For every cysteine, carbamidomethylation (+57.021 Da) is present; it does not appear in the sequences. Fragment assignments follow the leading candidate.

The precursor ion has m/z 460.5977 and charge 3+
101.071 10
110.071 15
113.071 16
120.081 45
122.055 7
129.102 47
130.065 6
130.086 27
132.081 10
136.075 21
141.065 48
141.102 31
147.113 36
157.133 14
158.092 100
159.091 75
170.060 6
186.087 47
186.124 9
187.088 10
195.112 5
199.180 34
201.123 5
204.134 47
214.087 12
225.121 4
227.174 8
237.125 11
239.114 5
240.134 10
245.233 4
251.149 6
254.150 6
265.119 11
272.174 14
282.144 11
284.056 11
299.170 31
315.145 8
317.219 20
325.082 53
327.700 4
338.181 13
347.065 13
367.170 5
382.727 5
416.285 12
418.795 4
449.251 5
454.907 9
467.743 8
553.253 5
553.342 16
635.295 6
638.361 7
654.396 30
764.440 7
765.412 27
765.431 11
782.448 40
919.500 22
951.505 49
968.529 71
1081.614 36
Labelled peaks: [(101.071, "imm(Q)"), (110.071, "imm(H)"), (129.102, "y1-H2O+"), (130.086, "y1-NH3+"), (147.113, "y1+"), (158.092, "a2+"), (159.091, "imm(W)"), (186.087, "b2+"), (186.124, "y2-H2O+"), (187.088, "b2+ isotope"), (199.180, "int LL-CO"), (204.134, "y2+"), (227.174, "int LL"), (239.114, "int TH"), (282.144, "b3-NH3+"), (299.170, "b3+"), (315.145, "int WQ"), (317.219, "y3+"), (327.700, "y6++"), (338.181, "int THV"), (367.170, "int QTH"), (382.727, "y7-H2O++"), (416.285, "y4+"), (553.253, "int WQTH"), (553.342, "y5+"), (654.396, "y6+"), (764.440, "y7-H2O+"), (765.431, "y7-NH3+"), (782.448, "y7+"), (951.505, "y8-NH3+"), (968.529, "y8+"), (1081.614, "y9+")]
Candidate sequences:
1. NALLWQTHVLGK, probability 0.99
PTMs: none
Formula: C64H102N18O16
Calculated monoisotopic mass: 1378.7721 Da
Mass error: -0.6 ppm
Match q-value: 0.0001
Neutral mass: 1378.771 Da
Residues whose order the peaks leave open: N1-A2

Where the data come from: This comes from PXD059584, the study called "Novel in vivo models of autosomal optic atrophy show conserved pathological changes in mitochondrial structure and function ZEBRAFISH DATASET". The specimen is from Danio rerio. Conditions of this sample: material: larval heads. The peptides come from proteins digested with trypsin. Source instrument: Q Exactive. Fragments with a clear isotope pattern were recalculated as singly charged ions.